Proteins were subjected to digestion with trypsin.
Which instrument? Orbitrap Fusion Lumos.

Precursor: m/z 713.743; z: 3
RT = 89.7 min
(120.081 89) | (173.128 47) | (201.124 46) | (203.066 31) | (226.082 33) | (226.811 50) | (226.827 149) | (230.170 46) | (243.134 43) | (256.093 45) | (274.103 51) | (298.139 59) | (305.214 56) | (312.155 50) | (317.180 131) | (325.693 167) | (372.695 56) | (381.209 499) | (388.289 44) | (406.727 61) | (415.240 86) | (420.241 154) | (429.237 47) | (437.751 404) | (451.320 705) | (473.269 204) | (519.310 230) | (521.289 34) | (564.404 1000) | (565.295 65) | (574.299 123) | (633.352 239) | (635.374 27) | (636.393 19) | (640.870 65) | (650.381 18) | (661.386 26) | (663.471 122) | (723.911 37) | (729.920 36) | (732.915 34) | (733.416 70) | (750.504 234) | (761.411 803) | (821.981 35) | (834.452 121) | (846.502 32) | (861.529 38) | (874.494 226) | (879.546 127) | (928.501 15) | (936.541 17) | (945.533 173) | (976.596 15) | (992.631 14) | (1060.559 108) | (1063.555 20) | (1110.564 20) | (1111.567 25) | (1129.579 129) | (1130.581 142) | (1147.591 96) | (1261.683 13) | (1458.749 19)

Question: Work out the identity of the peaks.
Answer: 451.320 y1 +K[TMTpro] | 564.404 y2 +L | 663.471 y3 +V | 750.504 y4 +S | 879.546 y5 +E | 992.631 y6 +L | 420.241 b1 +[TMTpro]-D | 519.310 b2 +V | 633.352 b3 +N | 761.411 b4 +Q | 874.494 b5 +L | 945.533 b6 +A | 1060.559 b7 +D | 1147.591 b8 +S | 861.529 y5-H2O | 928.501 b6-NH3 | 1129.579 b8-H2O | 1458.749 b11-H2O | 733.416 a4 | 846.502 a5 | 173.128 SL-CO internal | 201.124 SL internal | 203.066 DS internal | 243.134 LE internal | 256.093 ADS-H2O internal | 274.103 ADS internal | 429.237 LESV internal | 305.214 intact tag | 1130.581 b8-H2O isotope

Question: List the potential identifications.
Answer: [TMTpro]-DVNQLADSLESVLK[TMTpro]
Match probability: 99%

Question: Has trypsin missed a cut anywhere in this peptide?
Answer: There are none.

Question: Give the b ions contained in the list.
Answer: b1, b2, b3, b4, b5, b6, b7 and b8.